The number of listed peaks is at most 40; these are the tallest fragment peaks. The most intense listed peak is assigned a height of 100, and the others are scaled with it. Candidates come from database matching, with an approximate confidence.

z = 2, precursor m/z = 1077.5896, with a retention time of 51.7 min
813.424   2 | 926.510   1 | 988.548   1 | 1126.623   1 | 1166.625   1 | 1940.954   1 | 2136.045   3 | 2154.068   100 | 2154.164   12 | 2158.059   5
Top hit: AKDLINAYVPIPAEASAWPK - 60%; or none of these - 40%
Observed mass: 2153.165 Da
Annotation: 988.548: b9, 1166.625: y11, 2154.164: precursor

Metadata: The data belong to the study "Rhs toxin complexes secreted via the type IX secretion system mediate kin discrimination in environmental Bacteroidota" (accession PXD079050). Source species: Chryseobacterium nematophagum. Experimental condition: material: culture supernatant (secreted proteins); time: overnight culture; extract: TCA precipitation. The protease used was trypsin. Analysis was carried out on timsTOF HT.